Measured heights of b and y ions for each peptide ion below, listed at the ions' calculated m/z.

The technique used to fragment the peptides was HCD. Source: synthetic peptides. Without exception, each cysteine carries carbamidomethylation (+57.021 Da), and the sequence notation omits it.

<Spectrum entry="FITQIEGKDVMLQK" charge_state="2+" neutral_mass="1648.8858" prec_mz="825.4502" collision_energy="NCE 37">
<mz_array>147.113 261.160 275.171 362.207 388.255 490.266 519.296 566.306 603.350 618.364 733.391 752.397 918.508 1032.536 1047.550 1160.634</mz_array>
<intensity_array>0.41 1.00 0.22 0.19 0.31 0.17 0.36 0.05 0.06 0.28 0.26 0.05 0.45 0.22 0.49 0.35</intensity_array>
<label>"y1" "b2" "y2" "b3" "y3" "b4" "y4" "b10++" "b5" "y5" "y6" "b13++" "y8" "b9" "y9" "y10"</label>
</Spectrum>

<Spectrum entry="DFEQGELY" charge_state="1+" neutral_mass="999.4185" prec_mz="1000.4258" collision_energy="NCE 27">
<mz_array>182.081 263.103 295.165 392.145 520.204 577.225 609.288 706.268 738.330 819.352</mz_array>
<intensity_array>0.06 0.23 0.08 0.37 0.32 0.34 0.27 1.00 0.09 0.59</intensity_array>
<label>"y1" "b2" "y2" "b3" "b4" "b5" "y5" "b6" "y6" "b7"</label>
</Spectrum>

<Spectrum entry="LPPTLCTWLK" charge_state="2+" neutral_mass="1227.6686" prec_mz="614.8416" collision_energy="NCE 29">
<mz_array>147.113 211.144 260.197 409.245 509.773 547.324 558.299 707.354 820.439 921.486 969.486 1018.539 1115.592</mz_array>
<intensity_array>0.03 0.16 0.02 0.01 0.15 0.02 1.00 0.03 0.03 0.05 0.03 0.71 0.03</intensity_array>
<label>"y1" "b2" "y2" "b4" "y8++" "y4" "y9++" "y5" "y6" "y7" "b8" "y8" "y9"</label>
</Spectrum>

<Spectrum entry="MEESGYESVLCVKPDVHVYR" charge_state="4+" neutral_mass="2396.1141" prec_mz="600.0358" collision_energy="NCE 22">
<mz_array>261.090 337.193 390.133 443.233 462.583 477.165 507.280 524.617 556.814 567.631 621.986 636.830 640.993 670.003 693.372 713.018 742.906 756.032 786.422 850.943 862.879 885.458 932.475 960.985 1004.501</mz_array>
<intensity_array>1.00 0.75 0.31 0.06 0.12 0.12 0.12 0.12 0.12 0.12 0.25 0.31 0.44 0.75 0.62 0.81 0.19 0.31 0.50 0.44 0.12 0.12 0.06 0.19 0.12</intensity_array>
<label>"b2" "y5++" "b3" "y7++" "y11+++" "b4" "y8++" "y13+++" "y9++" "y14+++" "y15+++" "y10++" "y16+++" "y17+++" "y11++" "y18+++" "y12++" "y19+++" "y13++" "y14++" "b15++" "y7" "y15++" "y16++" "y17++"</label>
</Spectrum>

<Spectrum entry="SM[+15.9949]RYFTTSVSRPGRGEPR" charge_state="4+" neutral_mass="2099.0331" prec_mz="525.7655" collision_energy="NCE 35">
<mz_array>175.119 272.172 370.876 384.709 391.176 399.886 433.569 458.236 467.252 506.276 516.274 554.239 555.810 570.629 599.326 610.297 649.850 700.374</mz_array>
<intensity_array>0.21 1.00 0.03 0.10 0.03 0.08 0.13 0.05 0.15 0.10 0.18 0.03 0.03 0.21 0.10 0.18 0.05 0.05</intensity_array>
<label>"y1" "y2" "y10+++" "y7++" "b3" "y11+++" "y12+++" "y4" "y13+++" "y9++" "y14+++" "b4" "y10++" "y15+++" "y11++" "b16+++" "y12++" "y13++"</label>
</Spectrum>

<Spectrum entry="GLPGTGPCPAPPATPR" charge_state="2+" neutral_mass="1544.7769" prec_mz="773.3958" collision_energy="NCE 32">
<mz_array>171.113 175.119 272.172 373.219 426.235 483.256 483.745 532.271 541.309 560.782 611.306 638.362 639.817 688.343 709.399 806.452 908.429 966.483 1063.535 1120.557 1221.604 1278.626 1375.679</mz_array>
<intensity_array>0.01 0.01 0.07 0.03 0.01 0.01 0.01 0.05 0.05 0.03 0.04 0.43 0.03 1.00 0.05 0.54 0.02 0.07 0.24 0.22 0.05 0.06 0.04</intensity_array>
<label>"b2" "y1" "y2" "y3" "b5" "b6" "y9++" "y10++" "y5" "y11++" "y12++" "y6" "y13++" "y14++" "y7" "y8" "b10" "y9" "y10" "y11" "y12" "y13" "y14"</label>
</Spectrum>

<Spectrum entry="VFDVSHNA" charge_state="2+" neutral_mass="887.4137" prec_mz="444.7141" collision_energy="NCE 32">
<mz_array>204.098 247.144 341.157 362.171 428.189 527.257 642.284 789.353</mz_array>
<intensity_array>0.11 0.23 0.78 0.19 0.69 0.32 1.00 0.50</intensity_array>
<label>"y2" "b2" "y3" "b3" "y4" "y5" "y6" "y7"</label>
</Spectrum>

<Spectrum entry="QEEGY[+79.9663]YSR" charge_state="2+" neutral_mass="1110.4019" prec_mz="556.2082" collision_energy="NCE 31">
<mz_array>175.119 258.108 262.151 334.626 363.136 387.151 425.214 427.658 668.244 725.265 854.308 983.351</mz_array>
<intensity_array>0.17 0.10 0.32 0.01 0.18 0.03 0.60 0.06 0.24 1.00 0.30 0.08</intensity_array>
<label>"y1" "b2" "y2" "y4++" "y5++" "b3" "y3" "y6++" "y4" "y5" "y6" "y7"</label>
</Spectrum>

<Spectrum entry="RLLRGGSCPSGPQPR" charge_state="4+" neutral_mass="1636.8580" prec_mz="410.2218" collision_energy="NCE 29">
<mz_array>136.589 175.119 249.145 270.192 272.172 277.656 327.214 362.194 369.698 370.730 381.201 400.230 450.745 497.283 499.272 542.788 554.305 571.298 641.337 738.389</mz_array>
<intensity_array>0.01 0.05 0.18 0.01 0.24 0.03 0.01 0.06 0.03 0.14 0.02 0.10 1.00 0.40 0.02 0.08 0.40 0.24 0.08 0.01</intensity_array>
<label>"y2++" "y1" "y4++" "b2" "y2" "y5++" "b6++" "b10+++" "y7++" "b7++" "b11+++" "y3" "b8++" "y4" "b9++" "b10++" "y5" "b11++" "y6" "y7"</label>
</Spectrum>

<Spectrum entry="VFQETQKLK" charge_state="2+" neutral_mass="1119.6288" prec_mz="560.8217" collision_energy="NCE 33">
<mz_array>147.113 247.144 260.197 309.203 375.203 388.292 437.753 504.245 511.287 516.350 617.398 733.352 746.441 861.446 874.499 974.531 1021.568</mz_array>
<intensity_array>0.31 0.35 0.16 0.02 0.10 0.19 0.21 0.05 0.73 0.10 0.44 0.03 0.90 0.03 1.00 0.07 0.30</intensity_array>
<label>"y1" "b2" "y2" "y5++" "b3" "y3" "y7++" "b4" "y8++" "y4" "y5" "b6" "y6" "b7" "y7" "b8" "y8"</label>
</Spectrum>

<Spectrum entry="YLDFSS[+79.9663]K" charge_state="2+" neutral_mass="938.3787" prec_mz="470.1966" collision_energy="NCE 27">
<mz_array>147.113 277.155 314.111 392.182 401.143 539.250 663.239 776.323</mz_array>
<intensity_array>0.12 0.63 0.03 0.24 0.06 0.02 1.00 0.30</intensity_array>
<label>"y1" "b2" "y2" "b3" "y3" "b4" "y5" "y6"</label>
</Spectrum>

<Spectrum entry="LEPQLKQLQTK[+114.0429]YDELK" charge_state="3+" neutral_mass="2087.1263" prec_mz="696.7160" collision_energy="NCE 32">
<mz_array>147.113 243.134 260.197 389.239 455.237 504.266 505.761 581.329 590.340 667.330 754.409 810.951 850.454 874.981 909.468 923.507 1010.515 1138.574 1251.658 1379.717 1507.812 1620.896</mz_array>
<intensity_array>0.19 0.40 0.26 0.11 0.02 0.11 0.06 0.03 0.05 0.28 0.16 0.31 0.09 0.15 0.16 1.00 0.33 0.11 0.15 0.12 0.08 0.04</intensity_array>
<label>"y1" "b2" "y2" "y3" "y6++" "y4" "y7++" "b5" "b10++" "y5" "y11++" "y12++" "b13++" "y13++" "y6" "y14++" "y7" "y8" "y9" "y10" "y11" "y12"</label>
</Spectrum>

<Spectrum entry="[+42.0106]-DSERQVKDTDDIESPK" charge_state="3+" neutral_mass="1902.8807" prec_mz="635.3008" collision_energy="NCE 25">
<mz_array>147.113 244.166 245.077 329.643 331.198 452.717 460.240 500.738 530.221 551.262 573.324 574.278 608.776 623.812 658.279 666.289 687.841 688.351 722.831 757.348 765.892 787.352 803.378 830.868 873.929 885.442 904.426 1019.453 1147.548</mz_array>
<intensity_array>0.06 0.59 0.02 0.04 0.48 0.02 0.09 0.65 0.06 0.19 0.37 0.17 0.54 0.07 0.39 0.56 0.02 0.35 0.07 1.00 0.04 0.26 0.26 0.26 0.09 0.13 0.37 0.72 0.11</intensity_array>
<label>"y1" "y2" "b2" "b5++" "y3" "y8++" "y4" "b8++" "b4" "b9++" "y5" "y10++" "b10++" "y11++" "b5" "b11++" "y12++" "y6" "b12++" "b6" "y13++" "b13++" "y7" "b14++" "y15++" "b7" "y8" "y9" "y10"</label>
</Spectrum>

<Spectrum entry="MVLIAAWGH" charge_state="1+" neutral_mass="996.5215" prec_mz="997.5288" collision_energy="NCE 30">
<mz_array>156.077 213.098 231.116 344.200 399.178 457.284 470.215 528.321 541.252 599.359 654.336 842.459</mz_array>
<intensity_array>0.54 0.61 0.25 0.83 1.00 0.15 0.58 0.27 0.37 0.29 0.15 0.26</intensity_array>
<label>"y1" "y2" "b2" "b3" "y3" "b4" "y4" "b5" "y5" "b6" "y6" "b8"</label>
</Spectrum>